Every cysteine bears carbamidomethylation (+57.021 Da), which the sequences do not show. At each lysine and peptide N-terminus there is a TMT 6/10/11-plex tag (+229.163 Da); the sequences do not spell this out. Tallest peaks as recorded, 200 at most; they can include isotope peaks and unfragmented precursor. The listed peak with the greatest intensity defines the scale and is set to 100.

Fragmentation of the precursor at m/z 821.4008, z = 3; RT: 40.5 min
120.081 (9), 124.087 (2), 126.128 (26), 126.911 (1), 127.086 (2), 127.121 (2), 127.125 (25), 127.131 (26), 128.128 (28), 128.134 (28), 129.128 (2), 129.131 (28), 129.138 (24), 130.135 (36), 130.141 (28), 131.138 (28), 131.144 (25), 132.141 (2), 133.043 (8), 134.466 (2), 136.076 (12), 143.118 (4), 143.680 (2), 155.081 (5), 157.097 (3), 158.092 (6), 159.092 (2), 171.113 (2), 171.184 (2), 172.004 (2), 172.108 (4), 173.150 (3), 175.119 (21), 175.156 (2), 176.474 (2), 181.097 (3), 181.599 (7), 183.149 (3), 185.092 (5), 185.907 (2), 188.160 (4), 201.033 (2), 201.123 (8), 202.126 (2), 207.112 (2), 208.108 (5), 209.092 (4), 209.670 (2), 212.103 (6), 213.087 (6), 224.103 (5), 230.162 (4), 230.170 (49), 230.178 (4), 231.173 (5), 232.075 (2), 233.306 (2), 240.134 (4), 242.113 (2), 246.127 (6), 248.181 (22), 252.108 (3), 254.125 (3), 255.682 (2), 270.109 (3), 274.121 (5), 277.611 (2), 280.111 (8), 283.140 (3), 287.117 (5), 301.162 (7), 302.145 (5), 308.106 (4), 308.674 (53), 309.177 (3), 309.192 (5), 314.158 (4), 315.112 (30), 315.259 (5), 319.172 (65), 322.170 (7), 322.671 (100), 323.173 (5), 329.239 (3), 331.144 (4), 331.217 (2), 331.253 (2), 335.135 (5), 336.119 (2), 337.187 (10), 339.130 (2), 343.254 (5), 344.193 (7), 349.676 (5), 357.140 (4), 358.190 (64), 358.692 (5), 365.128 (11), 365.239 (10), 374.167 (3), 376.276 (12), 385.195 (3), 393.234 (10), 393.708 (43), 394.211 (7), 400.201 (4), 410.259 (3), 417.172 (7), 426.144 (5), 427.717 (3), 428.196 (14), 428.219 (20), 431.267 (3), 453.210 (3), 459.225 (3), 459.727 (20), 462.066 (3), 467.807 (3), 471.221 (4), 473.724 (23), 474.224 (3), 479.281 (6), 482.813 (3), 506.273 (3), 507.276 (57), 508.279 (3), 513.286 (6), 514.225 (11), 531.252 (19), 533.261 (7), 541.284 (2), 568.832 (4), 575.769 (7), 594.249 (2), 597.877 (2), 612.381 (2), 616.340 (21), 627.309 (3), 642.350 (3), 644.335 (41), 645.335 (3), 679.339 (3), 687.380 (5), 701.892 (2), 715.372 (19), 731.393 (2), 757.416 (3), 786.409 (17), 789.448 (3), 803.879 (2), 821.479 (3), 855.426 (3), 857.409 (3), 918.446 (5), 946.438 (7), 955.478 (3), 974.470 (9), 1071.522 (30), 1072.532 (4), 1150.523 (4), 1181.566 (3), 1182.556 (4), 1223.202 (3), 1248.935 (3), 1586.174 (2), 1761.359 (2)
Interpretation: YNHAACFGLQPGCLLPDGSR
Est. probability: 0.99
Modified residues: only the fixed ones
Molecular formula: C104[13C]4H165N30[15N]O31S2
Matched intensity: 75%
Bond coverage: 14 of 19
Organism: Rattus norvegicus
Stretches of unproven order: F7-G8, L9-Q10, P16-D17, G18-S19
Ions assigned: 322.67: b3(2+) | 319.17: y3 | 358.19: b4(2+) | 507.28: b2 | 230.17: intact tag | 393.71: b5(2+) | 644.34: b3 | 130.14: tag reporter | 1071.52: y10 | 315.11: internal-PGC | 128.13: tag reporter | 128.13: tag reporter | 130.14: tag reporter | 131.14: tag reporter | 129.13: tag reporter | 126.13: tag reporter | 127.13: tag reporter | 131.14: tag reporter | 127.13: tag reporter | 129.14: tag reporter | 473.72: b6(2+) | 175.12: y1 | 616.34: a3 | 715.37: b4 | 531.25: y5 | 786.41: b5 | 428.20: internal-PGCL | 136.08: imm. Y | 514.23: y5-NH3 | 365.13: internal-CFG | 365.24: a1 | 393.23: b1 | 120.08: imm. F | 974.47: y9 | 133.04: imm. C(cam) | 280.11: internal-CF-CO | 575.77: b8(2+) | 946.44: b6 | 394.21: b5(2+) isotope | 417.17: y4-NH3 | 301.16: y3-H2O | 158.09: y1-NH3 | 213.09: internal-PD | 246.13: internal-CL-CO | 479.28: a2 | 302.15: y3-NH3 | 687.38: a4 | 231.17: intact tag isotope | 349.68: b4-NH3(2+) | 155.08: internal-PG | 358.69: b4(2+) isotope | 323.17: b3(2+) isotope | 185.09: internal-PD-CO | 274.12: internal-CL | 918.45: a6 | 357.14: internal-PDGS | 209.09: y4-NH3(2+) | 314.16: b3-NH3(2+) | 1150.52: b8 | 308.11: internal-CF | 1182.56: y11-NH3 | 331.14: internal-GCL | 143.12: internal-GL-CO | 1072.53: y10 isotope | 1181.57: y11-H2O | 474.22: b6(2+) isotope | 283.14: internal-QPG | 645.34: b3 isotope | 252.11: internal-NH | 757.42: y7 | 627.31: b3-NH3 | 508.28: b2 isotope | 270.11: internal-PDG | 459.23: y8(2+) | 385.20: b5-NH3(2+) | 541.28: internal-PGCLL | 129.13: tag reporter | 232.08: internal-AC | 132.14: tag reporter isotope | 127.12: tag reporter | 127.09: internal-PG-CO | 171.11: internal-GL

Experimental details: Organism of origin: Rattus norvegicus. Sample conditions: material: whole brain. The protein sample was treated with trypsin for digestion. Instrument and fragmentation method: Orbitrap Fusion, HCD.